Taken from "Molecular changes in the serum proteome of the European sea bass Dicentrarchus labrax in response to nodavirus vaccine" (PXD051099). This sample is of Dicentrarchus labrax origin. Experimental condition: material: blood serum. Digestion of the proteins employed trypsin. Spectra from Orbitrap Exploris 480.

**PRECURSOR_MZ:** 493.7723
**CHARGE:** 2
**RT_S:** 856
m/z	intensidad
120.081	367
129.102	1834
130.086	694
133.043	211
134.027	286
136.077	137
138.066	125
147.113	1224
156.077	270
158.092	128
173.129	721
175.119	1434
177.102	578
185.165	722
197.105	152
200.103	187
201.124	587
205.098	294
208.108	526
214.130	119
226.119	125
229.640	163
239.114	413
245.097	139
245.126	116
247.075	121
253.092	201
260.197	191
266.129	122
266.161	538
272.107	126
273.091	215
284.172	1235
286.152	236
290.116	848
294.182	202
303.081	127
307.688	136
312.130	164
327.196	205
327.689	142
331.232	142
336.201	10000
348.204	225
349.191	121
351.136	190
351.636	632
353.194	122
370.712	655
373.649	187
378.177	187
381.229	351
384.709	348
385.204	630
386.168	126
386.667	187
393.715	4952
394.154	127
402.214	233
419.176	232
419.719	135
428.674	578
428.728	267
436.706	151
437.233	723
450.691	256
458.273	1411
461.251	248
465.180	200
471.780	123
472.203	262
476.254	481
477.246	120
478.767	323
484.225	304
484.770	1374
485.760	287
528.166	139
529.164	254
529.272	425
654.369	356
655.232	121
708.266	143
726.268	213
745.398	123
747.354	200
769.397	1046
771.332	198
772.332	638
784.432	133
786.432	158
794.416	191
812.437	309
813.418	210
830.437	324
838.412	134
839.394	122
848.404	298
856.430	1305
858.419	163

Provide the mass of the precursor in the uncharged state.
985.530 Da, i.e. (m/z − 1.00728) × 2.

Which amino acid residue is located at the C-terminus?
R, that is, arginine.

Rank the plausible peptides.
LSN(+0.98)GRPVSR
Conf.: 99%
Other contenders: none found

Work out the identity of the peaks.
- y1, 175.119
- y4, 458.273
- y4^2+, 229.640
- y5^2+, 307.688
- y6^2+, 336.201
- y7, 786.432
- y7^2+, 393.715
- y8^2+, 437.233
- b2, 201.124
- b5, 529.272
- b8, 812.437
- y1-NH3, 158.092
- y2-NH3, 245.126
- y6-NH3, 654.369
- y6-H2O^2+, 327.196
- y6-NH3^2+, 327.689
- y7-NH3, 769.397
- y7-H2O^2+, 384.709
- y7-NH3^2+, 385.204
- y8-NH3, 856.430
- b8-H2O, 794.416
- a2, 173.129
- a8, 784.432
- precursor-H2O^2+, 484.770
- int. GR, 214.130

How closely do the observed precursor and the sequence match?
Theory gives m/z 493.7725; the error is then -0.5 ppm.

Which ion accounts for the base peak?
That's y6^2+ at m/z 336.201, in other words the last 6 residues (GRPVSR), charge 2+.

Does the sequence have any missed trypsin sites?
No missed cleavages.

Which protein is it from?
C3/C5 convertase (si:ch1073-280e3.1, A0A8C4IF69), residues 131 to 139.